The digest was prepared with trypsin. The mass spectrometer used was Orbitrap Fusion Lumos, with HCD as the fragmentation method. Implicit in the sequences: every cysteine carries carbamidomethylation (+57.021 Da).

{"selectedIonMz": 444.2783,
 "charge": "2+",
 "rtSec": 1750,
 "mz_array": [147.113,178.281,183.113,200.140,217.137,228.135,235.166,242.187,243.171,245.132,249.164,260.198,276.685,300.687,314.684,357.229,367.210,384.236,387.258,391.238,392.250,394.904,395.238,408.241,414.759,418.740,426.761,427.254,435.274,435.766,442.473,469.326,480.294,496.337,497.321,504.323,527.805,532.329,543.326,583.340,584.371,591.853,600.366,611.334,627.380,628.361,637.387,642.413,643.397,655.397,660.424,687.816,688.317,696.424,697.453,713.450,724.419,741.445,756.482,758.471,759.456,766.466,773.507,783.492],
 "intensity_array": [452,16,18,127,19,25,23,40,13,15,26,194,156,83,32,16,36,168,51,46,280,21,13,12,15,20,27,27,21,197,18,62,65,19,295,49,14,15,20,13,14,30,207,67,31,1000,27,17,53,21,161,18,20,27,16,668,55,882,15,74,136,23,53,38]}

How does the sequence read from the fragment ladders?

Precursor m/z 444.2783 at 2+ works out to 886.542 Da neutral mass.

For the y series, read from the C-terminus and start from water plus a proton (19.018):
y1 147.113: +128.095 = K
y2 260.198: +113.085 = L/I
y3 391.238: +131.040 = M
y4 504.323: +113.085 = L/I
y5 660.424: +156.101 = R
y6 773.507: +113.083 = L/I
Remaining mass between the last y ion and MH+: 114.04 = N

Beginning at a proton (1.007), read the b ions from the N-terminus:
b2 228.135: +227.128 = a gap that may be A + R, or L/I + N, or Q + V (this step gives no order)
b3 384.236: +156.101 = R
b4 497.321: +113.085 = L/I
b5 628.361: +131.040 = M
b6 741.445: +113.084 = L/I
Between the last b ion and the whole peptide (MH+ - H2O): 128.09 = K

Calculated mass 886.542 Da; matched peptide NLRIMLK. The masses do not tell L from I, so that choice is not read from the ladders.

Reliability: very likely, 95%
Annotated peaks:
147.113 → y1
260.198 → y2
391.238 → y3
504.323 → y4
660.424 → y5
773.507 → y6
387.258 → y6^2
228.135 → b2
384.236 → b3
497.321 → b4
249.164 → b4^2
628.361 → b5
314.684 → b5^2
741.445 → b6
242.187 → y2-H2O
243.171 → y2-NH3
643.397 → y5-NH3
756.482 → y6-NH3
367.210 → b3-NH3
480.294 → b4-NH3
611.334 → b5-NH3
724.419 → b6-NH3
200.140 → a2
469.326 → a4
600.366 → a5
713.450 → a6
435.274 → parent-H2O^2
435.766 → parent-NH3^2
217.137 → int IM-CO
245.132 → int IM